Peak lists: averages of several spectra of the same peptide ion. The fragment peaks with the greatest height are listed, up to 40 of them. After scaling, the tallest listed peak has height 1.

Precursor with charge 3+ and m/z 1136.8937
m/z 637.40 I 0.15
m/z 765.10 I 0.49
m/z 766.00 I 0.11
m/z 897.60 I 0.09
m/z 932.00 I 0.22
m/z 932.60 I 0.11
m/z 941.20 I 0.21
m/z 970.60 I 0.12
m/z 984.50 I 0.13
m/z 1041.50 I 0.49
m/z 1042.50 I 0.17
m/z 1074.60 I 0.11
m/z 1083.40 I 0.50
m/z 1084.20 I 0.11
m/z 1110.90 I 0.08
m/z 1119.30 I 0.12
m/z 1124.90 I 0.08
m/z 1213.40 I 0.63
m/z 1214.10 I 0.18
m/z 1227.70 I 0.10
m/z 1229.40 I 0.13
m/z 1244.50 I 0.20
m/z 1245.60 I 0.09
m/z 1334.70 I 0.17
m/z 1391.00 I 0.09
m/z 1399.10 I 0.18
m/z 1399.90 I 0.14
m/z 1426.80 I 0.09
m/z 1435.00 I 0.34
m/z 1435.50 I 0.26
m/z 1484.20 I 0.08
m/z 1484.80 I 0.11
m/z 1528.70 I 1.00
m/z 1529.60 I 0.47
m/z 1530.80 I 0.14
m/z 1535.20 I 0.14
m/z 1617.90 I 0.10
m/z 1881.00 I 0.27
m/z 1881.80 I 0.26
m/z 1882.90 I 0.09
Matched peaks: y9 = 1041.50 | y11 +TS = 1229.40 | y14 +PTT = 1528.70 | y14²⁺ = 765.10 | y18²⁺ = 970.60 | y20²⁺ +PK = 1083.40 | y22²⁺ +PY = 1213.40 | y24²⁺ +NE = 1334.70 | y25²⁺ +E = 1399.10 | y26²⁺ +A = 1435.00 | y27²⁺ +V = 1484.20 | y28²⁺ +T = 1535.20 | b10 = 984.50 | b12 +PY = 1244.50 | b18 = 1881.00 | b18²⁺ = 941.20 | b31²⁺ = 1617.90 | b18-H2O²⁺ = 932.00 | y9 isotope = 1042.50 | b12 isotope = 1245.60 | y14 isotope = 1529.60 | b18 isotope = 1881.80
Peptide: APTATVAENEPYPKPQSVPTTTSPNNENNALR
Assignment confidence: 0.90
Intensity explained: 75% | Cleavages seen: 12 of 31

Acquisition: Source organism: Schizosaccharomyces pombe. Fragmentation technique: CID. Fragment m/z values are accurate only to about 0.5.